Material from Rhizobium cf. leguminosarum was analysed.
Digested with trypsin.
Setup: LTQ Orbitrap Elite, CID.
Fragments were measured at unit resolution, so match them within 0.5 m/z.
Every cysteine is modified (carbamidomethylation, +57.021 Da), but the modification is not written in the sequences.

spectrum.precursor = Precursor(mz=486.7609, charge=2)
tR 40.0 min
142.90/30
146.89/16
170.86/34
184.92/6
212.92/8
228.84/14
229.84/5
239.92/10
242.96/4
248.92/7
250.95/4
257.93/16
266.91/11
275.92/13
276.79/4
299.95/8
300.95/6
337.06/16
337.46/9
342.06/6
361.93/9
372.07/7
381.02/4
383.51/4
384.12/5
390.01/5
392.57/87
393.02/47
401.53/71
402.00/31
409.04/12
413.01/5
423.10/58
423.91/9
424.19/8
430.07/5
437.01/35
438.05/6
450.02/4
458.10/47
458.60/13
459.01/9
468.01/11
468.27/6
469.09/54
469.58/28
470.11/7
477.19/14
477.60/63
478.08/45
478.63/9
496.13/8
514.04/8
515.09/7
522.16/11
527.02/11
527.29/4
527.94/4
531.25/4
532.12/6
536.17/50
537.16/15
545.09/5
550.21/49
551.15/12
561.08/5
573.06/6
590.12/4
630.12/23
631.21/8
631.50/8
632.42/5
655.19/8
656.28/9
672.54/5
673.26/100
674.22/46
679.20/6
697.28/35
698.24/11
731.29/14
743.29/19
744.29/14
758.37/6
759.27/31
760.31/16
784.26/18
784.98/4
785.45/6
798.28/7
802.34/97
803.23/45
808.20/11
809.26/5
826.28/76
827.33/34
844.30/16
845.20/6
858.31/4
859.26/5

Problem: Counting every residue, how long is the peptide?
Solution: The peptide has 8 residues.

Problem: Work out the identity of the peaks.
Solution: 146.89 is y_1 +K | 275.92 is y_2 +E | 423.10 is y_3 +F | 536.17 is y_4 +L | 673.26 is y_5 +H | 337.06 is y_5²⁺ | 802.34 is y_6 +E | 401.53 is y_6²⁺ | 458.10 is y_7²⁺ +L | 170.86 is b_2 +GL | 299.95 is b_3 +E | 437.01 is b_4 +H | 550.21 is b_5 +L | 697.28 is b_6 +F | 826.28 is b_7 +E | 655.19 is y_5-H2O | 784.26 is y_6-H2O | 532.12 is b_5-H2O | 679.20 is b_6-H2O | 808.20 is b_7-H2O | 142.90 is a_2 | 522.16 is a_5 | 798.28 is a_7 | 477.60 is precursor-H2O²⁺ | 423.91 is y_3 isotope | 438.05 is b_4 isotope | 537.16 is y_4 isotope | 551.15 is b_5 isotope | 674.22 is y_5 isotope | 698.24 is b_6 isotope | 803.23 is y_6 isotope | 809.26 is b_7-H2O isotope | 827.33 is b_7 isotope

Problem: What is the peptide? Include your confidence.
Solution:
1. GLEHLFEK | 99%

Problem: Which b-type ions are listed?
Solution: b2, b3, b4, b5, b6 and b7.

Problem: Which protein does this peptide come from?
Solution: Transcription termination/antitermination protein NusG (nusG, A0A7M3DSH6, Rhizobium leguminosarum), residues 30 to 37; number of other genes with the same peptide: 1.

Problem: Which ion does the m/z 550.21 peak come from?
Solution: The peak at m/z 550.21 is assigned to b_5, which represents the first 5 residues (GLEHL), charge 1+.